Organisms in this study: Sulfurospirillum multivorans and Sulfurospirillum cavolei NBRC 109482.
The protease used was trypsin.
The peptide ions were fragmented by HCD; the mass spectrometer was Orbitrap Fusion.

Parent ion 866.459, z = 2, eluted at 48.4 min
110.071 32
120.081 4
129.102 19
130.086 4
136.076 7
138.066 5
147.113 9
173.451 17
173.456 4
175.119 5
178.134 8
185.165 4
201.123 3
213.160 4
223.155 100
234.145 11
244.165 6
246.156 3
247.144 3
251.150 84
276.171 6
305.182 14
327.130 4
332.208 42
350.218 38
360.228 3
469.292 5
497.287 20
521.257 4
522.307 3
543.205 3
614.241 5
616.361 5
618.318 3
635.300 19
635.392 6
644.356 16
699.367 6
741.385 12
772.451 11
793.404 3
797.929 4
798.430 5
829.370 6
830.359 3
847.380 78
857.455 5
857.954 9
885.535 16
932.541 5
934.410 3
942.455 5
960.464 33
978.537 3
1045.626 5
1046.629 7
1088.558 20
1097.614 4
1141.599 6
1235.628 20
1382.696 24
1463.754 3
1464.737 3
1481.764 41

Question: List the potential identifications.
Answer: HIVFFKLPDNSEASK (99%)

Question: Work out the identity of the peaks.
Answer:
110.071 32 immonium H
120.081 4 immonium F
129.102 19 y1-H2O+
130.086 4 y1-NH3+
136.076 7 unknown
138.066 5 unknown
147.113 9 y1+
173.451 17 unknown
173.456 4 unknown
175.119 5 unknown
178.134 8 unknown
185.165 4 int(IV-CO)
201.123 3 unknown
213.160 4 int(IV)
223.155 100 a2+
234.145 11 y2+
244.165 6 unknown
246.156 3 unknown
247.144 3 int(VF)
251.150 84 b2+
276.171 6 int(FK)
305.182 14 y3+
327.130 4 int(PDN)
332.208 42 b3-H2O+
350.218 38 b3+
360.228 3 int(IVF)
469.292 5 a4+
497.287 20 b4+
521.257 4 y5+
522.307 3 int(VFFK)
543.205 3 int(PDNSE)
614.241 5 int(PDNSEA)
616.361 5 a5+
618.318 3 y11++
635.300 19 y6+
635.392 6 unknown
644.356 16 b5+
699.367 6 unknown
741.385 12 y13++
772.451 11 b6+
793.404 3 b14++
797.929 4 y14++
798.430 5 y14++ isotope
829.370 6 y8-H2O+
830.359 3 y8-NH3+
847.380 78 y8+
857.455 5 p-H2O++
857.954 9 p-H2O++ isotope
885.535 16 b7+
932.541 5 unknown
934.410 3 unknown
942.455 5 y9-H2O+
960.464 33 y9+
978.537 3 unknown
1045.626 5 unknown
1046.629 7 unknown
1088.558 20 y10+
1097.614 4 b9+
1141.599 6 unknown
1235.628 20 y11+
1382.696 24 y12+
1463.754 3 y13-H2O+
1464.737 3 y13-NH3+
1481.764 41 y13+

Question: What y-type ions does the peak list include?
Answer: y1, y2, y3, y5, y6, y8, y9, y10, y11, y12, y13 and y14.

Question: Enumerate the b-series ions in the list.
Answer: b2, b3, b4, b5, b6, b7, b9 and b14.

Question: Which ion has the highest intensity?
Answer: m/z 223.155 is assigned as a2+, that is, the first 2 residues (HI), charge 1+, minus CO.

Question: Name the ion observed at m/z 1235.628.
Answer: m/z 1235.628 represents y11+, namely the last 11 residues (FKLPDNSEASK), charge 1+.